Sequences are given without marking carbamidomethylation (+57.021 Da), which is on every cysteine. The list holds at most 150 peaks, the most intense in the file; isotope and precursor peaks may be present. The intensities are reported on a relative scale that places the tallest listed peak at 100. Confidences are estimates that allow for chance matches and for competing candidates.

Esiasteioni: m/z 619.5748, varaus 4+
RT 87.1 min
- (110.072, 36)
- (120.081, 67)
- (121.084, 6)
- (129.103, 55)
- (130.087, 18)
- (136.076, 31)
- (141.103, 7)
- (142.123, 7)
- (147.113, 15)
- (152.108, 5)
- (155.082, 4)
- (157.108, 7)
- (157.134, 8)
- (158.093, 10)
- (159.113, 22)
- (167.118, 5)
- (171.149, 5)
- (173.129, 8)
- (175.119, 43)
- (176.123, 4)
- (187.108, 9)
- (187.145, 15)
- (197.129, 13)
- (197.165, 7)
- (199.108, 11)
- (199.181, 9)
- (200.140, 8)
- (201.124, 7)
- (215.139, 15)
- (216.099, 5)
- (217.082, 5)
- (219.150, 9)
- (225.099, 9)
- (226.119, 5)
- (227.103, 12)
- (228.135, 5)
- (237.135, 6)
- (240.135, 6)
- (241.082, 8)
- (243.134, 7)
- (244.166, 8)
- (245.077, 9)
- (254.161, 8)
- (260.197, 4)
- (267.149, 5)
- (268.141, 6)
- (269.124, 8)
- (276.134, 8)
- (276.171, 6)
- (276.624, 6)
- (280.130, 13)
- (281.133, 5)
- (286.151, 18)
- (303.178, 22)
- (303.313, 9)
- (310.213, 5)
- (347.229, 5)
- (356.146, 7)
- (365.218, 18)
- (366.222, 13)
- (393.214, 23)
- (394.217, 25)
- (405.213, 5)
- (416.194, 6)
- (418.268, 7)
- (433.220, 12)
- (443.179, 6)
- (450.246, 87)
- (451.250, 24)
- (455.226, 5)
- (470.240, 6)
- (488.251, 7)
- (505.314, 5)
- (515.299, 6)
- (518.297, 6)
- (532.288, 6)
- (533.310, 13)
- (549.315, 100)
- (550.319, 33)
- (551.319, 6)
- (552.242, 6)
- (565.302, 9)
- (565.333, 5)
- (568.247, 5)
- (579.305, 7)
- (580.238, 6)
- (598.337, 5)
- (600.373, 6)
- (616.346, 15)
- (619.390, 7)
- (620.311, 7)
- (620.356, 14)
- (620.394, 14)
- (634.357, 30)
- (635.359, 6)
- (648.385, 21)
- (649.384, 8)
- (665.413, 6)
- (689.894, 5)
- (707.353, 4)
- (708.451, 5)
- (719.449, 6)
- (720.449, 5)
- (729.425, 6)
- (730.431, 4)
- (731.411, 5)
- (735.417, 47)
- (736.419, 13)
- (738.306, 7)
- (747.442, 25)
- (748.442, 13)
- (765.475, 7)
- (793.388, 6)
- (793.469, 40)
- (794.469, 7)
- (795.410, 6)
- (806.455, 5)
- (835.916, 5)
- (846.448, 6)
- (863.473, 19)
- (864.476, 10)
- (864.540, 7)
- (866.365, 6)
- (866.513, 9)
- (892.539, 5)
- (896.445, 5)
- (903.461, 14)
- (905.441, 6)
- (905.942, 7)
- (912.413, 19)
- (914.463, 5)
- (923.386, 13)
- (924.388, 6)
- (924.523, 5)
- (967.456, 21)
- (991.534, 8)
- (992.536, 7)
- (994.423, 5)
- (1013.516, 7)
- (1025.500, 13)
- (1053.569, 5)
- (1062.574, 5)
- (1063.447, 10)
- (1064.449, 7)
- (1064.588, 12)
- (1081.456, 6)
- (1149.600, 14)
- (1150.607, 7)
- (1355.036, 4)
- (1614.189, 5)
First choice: KFGSLTLPEESHSAQGASVVFQR
Assignment confidence: confident
Modifications: none; Mass error: +5.9 ppm; Bonds covered: 15 of 22; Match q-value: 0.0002; Organism: Mus musculus; Order taken from the database: K1-F2, G3-L5, P8-H12
Explained peaks: 175.119 (y1), 303.178 (y2), 450.246 (y3), 549.315 (y4), 648.385 (y5), 735.417 (y6), 806.455 (y7), 863.473 (y8), 991.534 (y9), 1062.574 (y10), 1149.600 (y11), 276.171 (b2), 533.310 (b5), 634.357 (b6), 747.442 (b7), 707.353 (b13++), 1013.516 (b20++), 157.108 (y1-H2O), 158.093 (y1-NH3), 286.151 (y2-NH3), 433.220 (y3-NH3), 532.288 (y4-NH3), 846.448 (y8-NH3), 515.299 (b5-H2O), 616.346 (b6-H2O), 729.425 (b7-H2O), 365.218 (b7-H2O++), 905.441 (b18-H2O++), 505.314 (a5), 719.449 (a7), 159.113 (int(SV-CO)), 173.129 (int(SL-CO)), 187.108 (int(SV)), 187.145 (int(LT-CO)), 197.129 (int(LT-H2O)), 199.108 (int(PE-CO)), 201.124 (int(SL)), 215.139 (int(LT)), 216.099 (int(GAS)), 217.082 (int(ES)), 225.099 (int(SH)), 227.103 (int(PE)), 276.134 (int(FQ)), 356.146 (int(PEE)), 405.213 (int(FGSL)), 443.179 (int(PEES)), 580.238 (int(PEESH)), 110.072 (H immonium), 120.081 (F immonium), 121.084 (F immonium isotope), 176.123 (y1 isotope), 451.250 (y3 isotope), 550.319 (y4 isotope), 551.319 (y4 2nd isotope), 635.359 (b6 isotope), 649.384 (y5 isotope), 720.449 (a7 isotope), 730.431 (b7-H2O isotope), 736.419 (y6 isotope), 748.442 (b7 isotope), 864.476 (y8 isotope), 905.942 (b18-H2O++ isotope), 992.536 (y9 isotope), 1150.607 (y11 isotope)

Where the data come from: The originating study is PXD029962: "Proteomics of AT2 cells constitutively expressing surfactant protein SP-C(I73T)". Taxonomy: Mus musculus. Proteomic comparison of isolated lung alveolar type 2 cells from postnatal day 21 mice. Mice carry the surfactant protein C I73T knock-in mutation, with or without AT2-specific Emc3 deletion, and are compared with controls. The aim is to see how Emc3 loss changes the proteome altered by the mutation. Recorded for this sample: strain: C57BL/6J; material: isolated lung alveolar type 2 cells; genotype: Sftpc I73T knock-in with Emc3 deletion in AT2 cells (I73T/CreERT;Emc3 flox/flox). Protease: trypsin. Acquired on Q Exactive HF with HCD.